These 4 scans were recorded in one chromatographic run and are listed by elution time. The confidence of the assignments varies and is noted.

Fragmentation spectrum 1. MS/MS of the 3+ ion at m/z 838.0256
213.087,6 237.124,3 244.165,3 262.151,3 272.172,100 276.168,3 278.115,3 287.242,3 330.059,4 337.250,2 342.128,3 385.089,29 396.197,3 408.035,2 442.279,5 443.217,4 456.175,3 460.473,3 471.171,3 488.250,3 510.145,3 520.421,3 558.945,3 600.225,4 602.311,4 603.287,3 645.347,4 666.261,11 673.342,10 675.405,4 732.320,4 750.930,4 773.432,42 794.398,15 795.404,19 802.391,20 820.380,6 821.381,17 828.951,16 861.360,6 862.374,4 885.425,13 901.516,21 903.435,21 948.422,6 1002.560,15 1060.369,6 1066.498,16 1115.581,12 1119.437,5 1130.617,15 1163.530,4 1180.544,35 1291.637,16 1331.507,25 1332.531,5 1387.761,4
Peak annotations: [(272.172, "y(2)"), (488.250, "y(4)"), (732.320, "y(6)"), (861.360, "y(7)"), (1119.437, "y(9)"), (1331.507, "y(11)"), (666.261, "y(11)^2"), (442.279, "b(4)"), (602.311, "b(5)"), (673.342, "b(6)"), (802.391, "b(7)"), (903.435, "b(8)"), (1066.498, "b(9)"), (1180.544, "b(10)"), (885.425, "b(8)-H2O"), (443.217, "b(8)-H2O^2"), (1163.530, "b(10)-NH3"), (645.347, "a(6)"), (213.087, "int. PD"), (278.115, "int. YN"), (342.128, "int. PDE"), (456.175, "int. NPDE"), (471.171, "int. PDEE")]
Best match: RVSVC[+57.0215]AETYNPDEEEEDTDPR via the M+1 peak (confidence 0.90)
Formula: C101H155N29O44S; Organism: Homo sapiens; Precursor neutral mass: 2511.055 Da (M+1 peak)

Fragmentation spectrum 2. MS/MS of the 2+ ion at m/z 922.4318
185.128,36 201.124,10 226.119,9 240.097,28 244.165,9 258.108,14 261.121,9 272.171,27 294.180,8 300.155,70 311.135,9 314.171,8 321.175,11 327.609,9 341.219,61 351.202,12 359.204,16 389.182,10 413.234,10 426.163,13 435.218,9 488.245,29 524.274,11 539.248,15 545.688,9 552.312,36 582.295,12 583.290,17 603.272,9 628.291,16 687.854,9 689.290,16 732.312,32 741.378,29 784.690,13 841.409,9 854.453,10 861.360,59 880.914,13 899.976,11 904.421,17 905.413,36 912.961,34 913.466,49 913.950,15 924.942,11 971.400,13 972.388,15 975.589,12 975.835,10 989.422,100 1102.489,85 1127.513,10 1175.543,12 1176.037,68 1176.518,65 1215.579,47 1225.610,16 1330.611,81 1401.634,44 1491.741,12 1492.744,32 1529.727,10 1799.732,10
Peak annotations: [(272.171, "y(2)"), (359.204, "y(3)"), (488.245, "y(4)"), (603.272, "y(5)"), (732.312, "y(6)"), (861.360, "y(7)"), (989.422, "y(8)"), (1102.489, "y(9)"), (1215.579, "y(10)"), (1330.611, "y(11)"), (1401.634, "y(12)"), (1529.727, "y(13)"), (185.128, "b(2)"), (314.171, "b(3)"), (628.291, "b(6)"), (741.378, "b(7)"), (854.453, "b(8)"), (971.400, "y(8)-H2O"), (972.388, "y(8)-NH3"), (240.097, "int. EQ-H2O"), (258.108, "int. EQ"), (300.155, "int. ADL")]
Best match: AIEQADLLQEEDESPR via the M+1 peak (confidence 0.90)
Formula: C76H123N21O32; Organism: Homo sapiens; Precursor neutral mass: 1842.849 Da (M+1 peak)

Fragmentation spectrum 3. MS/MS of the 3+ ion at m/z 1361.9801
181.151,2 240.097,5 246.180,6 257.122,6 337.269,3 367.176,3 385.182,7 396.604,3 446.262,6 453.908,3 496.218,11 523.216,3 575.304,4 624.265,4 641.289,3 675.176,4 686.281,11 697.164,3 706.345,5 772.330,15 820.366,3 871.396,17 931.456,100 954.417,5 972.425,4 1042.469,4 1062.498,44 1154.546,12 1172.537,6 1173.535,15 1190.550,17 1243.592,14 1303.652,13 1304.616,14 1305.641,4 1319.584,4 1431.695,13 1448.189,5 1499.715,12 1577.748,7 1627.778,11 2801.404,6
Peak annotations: [(246.180, "y(2)"), (446.262, "y(4)"), (575.304, "y(5)"), (706.345, "y(6)"), (931.456, "y(8)"), (1062.498, "y(9)"), (1190.550, "y(10)"), (1303.652, "y(11)"), (1431.695, "y(12)"), (367.176, "b(3)"), (496.218, "b(4)"), (772.330, "b(6)"), (871.396, "b(7)"), (972.425, "b(8)"), (1172.537, "b(10)"), (1243.592, "b(11)"), (1499.715, "b(13)"), (1627.778, "b(14)"), (1173.535, "y(10)-NH3"), (240.097, "b(4)-NH3^2"), (954.417, "b(8)-H2O"), (1154.546, "b(10)-H2O"), (385.182, "int. QQQ"), (686.281, "int. PQMEAE")]
Best match: TQHEEFVTSLAQQQQQQQQQQQQLQMPQMEAEVK via the M+1 peak (confidence 0.25); alternatively TQHEEFVTSLAQQQQQQQQQ[+0.9840]QQQLQMPQMEAEVK (confidence 0.10); alternatively TQHEEFVTSLAQQQQQQ[+0.9840]QQQQQQLQMPQMEAEVK (confidence 0.10); alternatively TQHEEFVTSLAQQQQQQQ[+0.9840]QQQQQLQMPQMEAEVK (confidence 0.10)
Precursor neutral mass: 4082.918 Da (M+1 peak)

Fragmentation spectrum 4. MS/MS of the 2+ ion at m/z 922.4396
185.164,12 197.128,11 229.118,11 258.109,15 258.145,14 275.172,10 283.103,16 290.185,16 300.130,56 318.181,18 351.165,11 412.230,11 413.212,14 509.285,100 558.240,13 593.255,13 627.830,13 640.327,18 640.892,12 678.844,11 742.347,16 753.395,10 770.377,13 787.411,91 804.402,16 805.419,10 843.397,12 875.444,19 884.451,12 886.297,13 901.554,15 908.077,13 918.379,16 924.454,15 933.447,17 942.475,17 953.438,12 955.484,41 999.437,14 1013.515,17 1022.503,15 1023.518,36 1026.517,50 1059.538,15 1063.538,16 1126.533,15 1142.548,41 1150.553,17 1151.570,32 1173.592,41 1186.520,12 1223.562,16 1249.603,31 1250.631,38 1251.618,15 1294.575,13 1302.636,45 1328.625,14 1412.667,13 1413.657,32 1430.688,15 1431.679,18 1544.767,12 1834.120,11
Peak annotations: [(275.172, "y(2)"), (412.230, "y(3)"), (509.285, "y(4)"), (640.327, "y(5)"), (884.451, "y(7)"), (955.484, "y(8)"), (1026.517, "y(9)"), (1173.592, "y(10)"), (1302.636, "y(11)"), (1431.679, "y(12)"), (1544.767, "y(13)"), (300.130, "b(3)"), (413.212, "b(4)"), (258.145, "y(2)-NH3"), (1413.657, "y(12)-H2O"), (283.103, "b(3)-NH3")]
Best match: GNQLQ[+0.9840]EFAAMLMPHQK (confidence 0.98)
Formula: C80H126N22O24S2; Organism: Homo sapiens; Precursor neutral mass: 1842.865 Da

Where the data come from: The material is from Homo sapiens. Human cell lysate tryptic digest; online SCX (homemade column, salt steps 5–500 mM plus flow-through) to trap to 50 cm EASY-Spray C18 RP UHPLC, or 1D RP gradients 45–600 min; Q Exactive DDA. Conditions of this sample: material: cell lysate tryptic digest; method: 1D RP UHPLC-MS/MS, 360 min gradient. Proteolytic enzyme: trypsin. The spectra were recorded with HCD fragmentation.